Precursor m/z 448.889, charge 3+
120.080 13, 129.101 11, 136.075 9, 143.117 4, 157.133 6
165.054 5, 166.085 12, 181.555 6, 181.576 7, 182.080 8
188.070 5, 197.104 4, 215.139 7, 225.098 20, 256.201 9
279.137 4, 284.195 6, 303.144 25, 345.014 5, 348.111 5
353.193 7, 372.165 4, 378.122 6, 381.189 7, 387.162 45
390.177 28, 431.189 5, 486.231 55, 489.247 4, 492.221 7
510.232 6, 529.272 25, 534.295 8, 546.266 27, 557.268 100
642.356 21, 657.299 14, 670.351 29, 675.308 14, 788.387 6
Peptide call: RDDVALEGVSHF
Certainty: very high
Alternatives: n/a
Elemental formula: C58H89N17O20 | Backbone bonds with an ion: 9 of 11 | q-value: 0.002 | Protein's organism: Homo sapiens | Neutral mass: 1343.645 Da | Peptide ends: one end was not made by the enzyme | Residues whose order the peaks leave open: R1-D3
Assignments: 120.08 [imm. F] | 166.09 [y1] | 197.10 [SH-CO internal] | 225.10 [SH internal] | 279.14 [b5(2+)] | 284.20 [VAL internal] | 303.14 [y2] | 372.17 [y3-H2O] | 381.19 [GVSH internal] | 387.16 [b3] | 390.18 [y3] | 486.23 [b4] | 489.25 [y4] | 529.27 [a5] | 546.27 [y5] | 557.27 [b5] | 642.36 [a6] | 657.30 [y6-H2O] | 670.35 [b6] | 675.31 [y6] | 788.39 [y7]

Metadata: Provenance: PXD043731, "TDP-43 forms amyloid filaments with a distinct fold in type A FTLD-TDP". organism=Homo sapiens. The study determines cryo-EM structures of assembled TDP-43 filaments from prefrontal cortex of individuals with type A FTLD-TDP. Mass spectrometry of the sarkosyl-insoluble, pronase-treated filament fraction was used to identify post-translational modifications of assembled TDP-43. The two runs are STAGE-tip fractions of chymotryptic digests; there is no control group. Protease used: chymotrypsin. Acquisition: HCD on Orbitrap Eclipse.